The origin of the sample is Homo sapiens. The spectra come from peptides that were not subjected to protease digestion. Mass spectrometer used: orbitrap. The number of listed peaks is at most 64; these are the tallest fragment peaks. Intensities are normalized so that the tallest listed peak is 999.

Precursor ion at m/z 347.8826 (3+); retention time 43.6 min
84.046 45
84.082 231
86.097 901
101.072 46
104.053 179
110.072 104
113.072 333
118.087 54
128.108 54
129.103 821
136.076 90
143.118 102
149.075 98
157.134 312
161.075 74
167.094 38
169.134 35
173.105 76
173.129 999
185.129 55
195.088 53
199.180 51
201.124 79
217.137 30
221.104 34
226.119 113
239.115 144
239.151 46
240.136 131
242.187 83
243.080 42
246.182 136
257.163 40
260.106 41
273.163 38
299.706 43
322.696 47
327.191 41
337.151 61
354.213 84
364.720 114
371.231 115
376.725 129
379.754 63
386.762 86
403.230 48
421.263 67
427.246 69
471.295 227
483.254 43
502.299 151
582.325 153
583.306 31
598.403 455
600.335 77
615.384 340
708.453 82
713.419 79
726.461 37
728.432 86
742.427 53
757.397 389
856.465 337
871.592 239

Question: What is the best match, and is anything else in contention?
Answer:
  SLLKEPQKV	99%

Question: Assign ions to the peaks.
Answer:
y1: 118.087
y2: 246.182
y4: 471.295
y5: 600.335
y6: 728.432
y6++: 364.720
y7++: 421.263
b2: 201.124
y5-H2O: 582.325
y5-NH3: 583.306
a2: 173.129
int(PQK): 354.213
int(LKE): 371.231
E-H2O immonium: 84.046
K-NH3 immonium: 84.082
L/I immonium: 86.097
Q immonium: 101.072

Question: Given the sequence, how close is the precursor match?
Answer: The m/z should be 347.8816 in theory, so the error is +2.9 ppm.

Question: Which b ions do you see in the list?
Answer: b2.

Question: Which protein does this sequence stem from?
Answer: Neurochondrin (NCDN, Q9UBB6), residues 354 to 362.